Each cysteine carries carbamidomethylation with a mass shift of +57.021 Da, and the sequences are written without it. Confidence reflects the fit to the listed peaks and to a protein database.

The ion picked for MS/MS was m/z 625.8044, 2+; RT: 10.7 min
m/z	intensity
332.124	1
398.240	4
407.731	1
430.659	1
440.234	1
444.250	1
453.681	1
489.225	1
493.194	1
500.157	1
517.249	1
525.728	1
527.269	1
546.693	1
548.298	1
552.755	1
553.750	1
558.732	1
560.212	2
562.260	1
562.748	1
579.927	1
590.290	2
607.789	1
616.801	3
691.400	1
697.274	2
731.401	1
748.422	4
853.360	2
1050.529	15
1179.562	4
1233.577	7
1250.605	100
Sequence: AEGNMGHRPGPK
P(correct): 99%
Alternatives: n/a
Modifications: none | Molecular formula: C51H83N19O16S | Mass error: -3.5 ppm | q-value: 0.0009 | Source protein: Glutamine synthetase (glnA, A0A0H3C9D7) | Species: Caulobacter vibrioides | Neutral mass: 1249.594 Da | Specificity: one end was not made by the enzyme | Residues the ladder does not order: G3-N4, P9-P11
Ions assigned:
mz,ion
398.24,y4
440.23,y8^2
517.25,y10-17^2
552.76,b11^2
560.21,b6
590.29,y11^2
616.80,parent-18^2
691.40,y6
697.27,b7
731.40,y7-17
748.42,y7
853.36,b8
1050.53,y10
1179.56,y11
1250.61,parent

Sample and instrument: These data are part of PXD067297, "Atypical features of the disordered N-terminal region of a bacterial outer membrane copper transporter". Organism: Caulobacter vibrioides NA1000. Sample conditions: strain: NA1000; medium: PYE. For digestion, trypsin was used. Run on timsTOF Pro.